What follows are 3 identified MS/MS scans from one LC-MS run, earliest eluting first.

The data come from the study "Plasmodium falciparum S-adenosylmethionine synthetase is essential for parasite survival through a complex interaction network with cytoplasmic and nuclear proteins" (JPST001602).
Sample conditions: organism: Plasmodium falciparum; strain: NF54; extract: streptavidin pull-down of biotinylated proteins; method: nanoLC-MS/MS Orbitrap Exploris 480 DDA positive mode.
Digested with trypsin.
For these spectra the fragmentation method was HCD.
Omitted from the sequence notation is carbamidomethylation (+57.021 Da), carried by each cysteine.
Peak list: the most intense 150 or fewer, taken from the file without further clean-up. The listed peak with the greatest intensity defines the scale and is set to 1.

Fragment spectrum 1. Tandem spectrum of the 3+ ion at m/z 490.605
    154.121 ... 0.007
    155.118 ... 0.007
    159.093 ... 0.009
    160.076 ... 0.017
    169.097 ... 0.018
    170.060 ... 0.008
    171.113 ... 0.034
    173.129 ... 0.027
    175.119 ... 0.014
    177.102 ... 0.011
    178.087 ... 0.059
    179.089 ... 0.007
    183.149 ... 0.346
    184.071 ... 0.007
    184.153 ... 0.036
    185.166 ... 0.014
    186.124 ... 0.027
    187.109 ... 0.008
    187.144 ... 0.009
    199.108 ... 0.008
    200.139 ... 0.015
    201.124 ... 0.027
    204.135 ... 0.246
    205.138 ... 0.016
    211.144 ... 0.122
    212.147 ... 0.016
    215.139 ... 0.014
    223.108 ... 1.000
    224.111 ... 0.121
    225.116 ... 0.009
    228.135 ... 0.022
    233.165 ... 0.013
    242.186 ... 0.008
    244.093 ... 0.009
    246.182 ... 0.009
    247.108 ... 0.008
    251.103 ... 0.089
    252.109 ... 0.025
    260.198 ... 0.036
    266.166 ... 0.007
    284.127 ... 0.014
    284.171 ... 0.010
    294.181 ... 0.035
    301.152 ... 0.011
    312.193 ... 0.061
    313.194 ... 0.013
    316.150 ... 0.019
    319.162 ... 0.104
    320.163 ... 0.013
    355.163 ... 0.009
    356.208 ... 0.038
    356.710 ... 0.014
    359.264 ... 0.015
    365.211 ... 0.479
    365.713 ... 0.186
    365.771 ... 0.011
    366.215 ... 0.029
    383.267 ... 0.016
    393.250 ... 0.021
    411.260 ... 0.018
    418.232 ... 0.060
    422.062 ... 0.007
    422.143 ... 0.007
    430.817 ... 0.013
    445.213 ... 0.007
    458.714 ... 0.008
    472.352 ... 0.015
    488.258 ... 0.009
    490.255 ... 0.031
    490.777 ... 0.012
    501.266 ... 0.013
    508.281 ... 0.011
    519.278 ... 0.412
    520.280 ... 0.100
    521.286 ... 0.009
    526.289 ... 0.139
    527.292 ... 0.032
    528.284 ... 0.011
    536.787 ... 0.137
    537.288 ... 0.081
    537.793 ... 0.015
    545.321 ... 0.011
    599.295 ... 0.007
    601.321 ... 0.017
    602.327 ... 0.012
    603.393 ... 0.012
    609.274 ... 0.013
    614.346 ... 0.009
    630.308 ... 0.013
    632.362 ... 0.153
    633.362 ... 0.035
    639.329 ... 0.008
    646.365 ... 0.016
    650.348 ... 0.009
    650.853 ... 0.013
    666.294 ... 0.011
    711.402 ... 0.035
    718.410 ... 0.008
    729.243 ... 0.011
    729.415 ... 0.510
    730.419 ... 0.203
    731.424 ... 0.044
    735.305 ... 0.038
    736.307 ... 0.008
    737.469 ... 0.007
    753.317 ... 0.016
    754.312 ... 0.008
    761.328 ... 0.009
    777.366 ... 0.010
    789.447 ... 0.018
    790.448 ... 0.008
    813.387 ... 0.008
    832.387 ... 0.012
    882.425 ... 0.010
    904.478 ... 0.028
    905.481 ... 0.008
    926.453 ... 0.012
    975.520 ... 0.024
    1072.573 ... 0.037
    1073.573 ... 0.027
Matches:
- GIGGIPADADKNTIK, 90%
Modifications: none | Molecular formula: C63H108N18O22 | Theoretical neutral mass: 1468.7886 Da | Matched intensity: 9% | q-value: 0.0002
Identified fragments:
260.198 y_2 +IK
603.393 y_5 +KNT
718.410 y_6 +D
789.447 y_7 +A
904.478 y_8 +D
975.520 y_9 +A
488.258 y_9^2
1072.573 y_10 +P
536.787 y_10^2
650.348 y_13^2 +GGI
171.113 b_2 +GI
228.135 b_3 +G
242.186 y_2-H2O
528.284 y_10-NH3^2
200.139 a_3
537.288 y_10^2 13C
537.793 y_10^2 13C2
650.853 y_13^2 13C
790.448 y_7 13C
905.481 y_8 13C
1073.573 y_10 13C

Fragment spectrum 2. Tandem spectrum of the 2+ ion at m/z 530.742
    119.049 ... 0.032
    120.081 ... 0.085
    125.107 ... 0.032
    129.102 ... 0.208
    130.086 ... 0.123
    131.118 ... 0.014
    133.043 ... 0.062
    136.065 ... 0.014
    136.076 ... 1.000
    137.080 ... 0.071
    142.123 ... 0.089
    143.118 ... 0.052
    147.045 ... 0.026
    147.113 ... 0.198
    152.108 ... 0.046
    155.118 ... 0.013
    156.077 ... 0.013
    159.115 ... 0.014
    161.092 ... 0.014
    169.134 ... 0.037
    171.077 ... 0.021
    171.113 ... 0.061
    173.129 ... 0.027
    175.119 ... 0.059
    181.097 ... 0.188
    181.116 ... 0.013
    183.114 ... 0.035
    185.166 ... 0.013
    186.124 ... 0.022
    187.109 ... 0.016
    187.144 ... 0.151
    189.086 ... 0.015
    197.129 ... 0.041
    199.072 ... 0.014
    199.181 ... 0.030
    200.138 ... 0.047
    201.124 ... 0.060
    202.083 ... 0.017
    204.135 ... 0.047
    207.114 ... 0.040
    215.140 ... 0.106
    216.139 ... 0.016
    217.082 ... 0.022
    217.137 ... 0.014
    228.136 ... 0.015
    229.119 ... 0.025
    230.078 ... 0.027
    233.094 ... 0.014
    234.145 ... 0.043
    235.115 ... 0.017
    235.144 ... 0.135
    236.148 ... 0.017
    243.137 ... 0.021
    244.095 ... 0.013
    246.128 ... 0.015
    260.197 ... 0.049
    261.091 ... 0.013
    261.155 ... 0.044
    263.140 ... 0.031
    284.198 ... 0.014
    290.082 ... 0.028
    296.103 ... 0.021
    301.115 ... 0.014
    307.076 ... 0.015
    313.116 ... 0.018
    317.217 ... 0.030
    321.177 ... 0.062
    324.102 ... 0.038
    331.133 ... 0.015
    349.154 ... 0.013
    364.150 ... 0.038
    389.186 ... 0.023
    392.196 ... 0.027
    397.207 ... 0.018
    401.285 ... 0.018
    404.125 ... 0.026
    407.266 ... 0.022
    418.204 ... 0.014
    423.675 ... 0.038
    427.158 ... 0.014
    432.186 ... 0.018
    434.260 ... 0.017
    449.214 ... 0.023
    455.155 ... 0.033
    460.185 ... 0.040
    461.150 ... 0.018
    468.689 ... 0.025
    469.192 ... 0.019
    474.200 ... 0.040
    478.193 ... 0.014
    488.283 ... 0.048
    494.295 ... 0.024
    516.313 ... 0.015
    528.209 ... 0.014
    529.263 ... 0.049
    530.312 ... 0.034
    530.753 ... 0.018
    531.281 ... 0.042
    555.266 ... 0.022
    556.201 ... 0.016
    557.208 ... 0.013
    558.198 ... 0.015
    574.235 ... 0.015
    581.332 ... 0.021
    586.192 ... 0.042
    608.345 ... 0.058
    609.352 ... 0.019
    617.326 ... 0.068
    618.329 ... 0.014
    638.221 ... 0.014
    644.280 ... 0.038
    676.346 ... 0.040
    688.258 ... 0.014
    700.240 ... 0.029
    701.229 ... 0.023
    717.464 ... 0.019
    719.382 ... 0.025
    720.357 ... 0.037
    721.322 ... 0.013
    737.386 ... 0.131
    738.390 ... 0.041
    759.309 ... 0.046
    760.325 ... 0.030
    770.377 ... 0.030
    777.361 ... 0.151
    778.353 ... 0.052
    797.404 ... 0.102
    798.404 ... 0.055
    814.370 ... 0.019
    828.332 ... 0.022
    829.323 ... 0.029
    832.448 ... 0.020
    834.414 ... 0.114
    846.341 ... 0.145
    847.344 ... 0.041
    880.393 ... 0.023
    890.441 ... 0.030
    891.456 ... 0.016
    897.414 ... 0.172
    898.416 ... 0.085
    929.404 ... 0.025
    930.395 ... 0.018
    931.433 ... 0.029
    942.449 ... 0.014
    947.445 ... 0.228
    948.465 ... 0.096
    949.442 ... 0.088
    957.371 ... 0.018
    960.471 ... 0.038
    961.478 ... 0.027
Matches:
- YCENSFLK, 99%
Modifications: only the fixed ones | Molecular formula: C47H69N11O15S | Theoretical neutral mass: 1059.4695 Da | Matched intensity: 36% | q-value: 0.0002
Identified fragments:
147.113 y_1 +K
260.197 y_2 +L
407.266 y_3 +F
494.295 y_4 +S
608.345 y_5 +N
737.386 y_6 +E
897.414 y_7 +C
449.214 y_7^2
324.102 b_2 +YC
129.102 y_1-H2O
130.086 y_1-NH3
719.382 y_6-H2O
720.357 y_6-NH3
880.393 y_7-NH3
296.103 a_2
349.154 internal NSF
404.125 internal CEN
478.193 internal ENSF
120.081 imm(F)
133.043 imm(C(cam))
136.076 imm(Y)
137.080 imm(Y) 13C
609.352 y_5 13C
738.390 y_6 13C
898.416 y_7 13C
Looks chimeric with: VYSEFISSK, charge 2, m/z 530.27; its peaks: y_2 234.145, b_2 263.140, y_3 321.177, y_4 434.260, y_5 581.332, y_7 797.404, y_8 960.471

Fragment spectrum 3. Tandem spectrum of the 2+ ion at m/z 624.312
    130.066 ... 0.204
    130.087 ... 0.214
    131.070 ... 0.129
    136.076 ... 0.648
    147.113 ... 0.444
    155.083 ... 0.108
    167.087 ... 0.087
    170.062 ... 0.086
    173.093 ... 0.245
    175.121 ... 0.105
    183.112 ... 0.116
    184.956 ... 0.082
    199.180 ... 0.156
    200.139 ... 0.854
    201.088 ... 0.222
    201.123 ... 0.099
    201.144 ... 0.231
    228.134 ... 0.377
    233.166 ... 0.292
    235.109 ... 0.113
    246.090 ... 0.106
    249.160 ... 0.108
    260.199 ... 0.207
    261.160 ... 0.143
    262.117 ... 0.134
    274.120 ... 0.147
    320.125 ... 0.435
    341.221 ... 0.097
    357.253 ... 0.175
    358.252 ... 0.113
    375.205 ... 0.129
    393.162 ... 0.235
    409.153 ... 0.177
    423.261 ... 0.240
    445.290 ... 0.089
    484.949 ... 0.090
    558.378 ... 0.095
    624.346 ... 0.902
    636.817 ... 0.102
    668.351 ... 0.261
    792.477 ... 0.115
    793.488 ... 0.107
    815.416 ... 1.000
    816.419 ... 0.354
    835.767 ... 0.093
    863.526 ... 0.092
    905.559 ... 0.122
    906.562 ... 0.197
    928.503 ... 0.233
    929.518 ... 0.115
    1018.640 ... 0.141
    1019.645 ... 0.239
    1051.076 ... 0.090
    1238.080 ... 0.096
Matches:
- GDFLFNMYLK, 99%
Modifications: none | Molecular formula: C60H86N12O15S | Theoretical neutral mass: 1246.6056 Da | Matched intensity: 37% | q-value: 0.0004
Identified fragments:
147.113 y_1 +K
260.199 y_2 +L
423.261 y_3 +Y
668.351 y_5 +NM
815.416 y_6 +F
928.503 y_7 +L
320.125 b_3 +GDF
130.087 y_1-NH3
375.205 internal LFN
393.162 internal FNM
136.076 imm(Y)
816.419 y_6 13C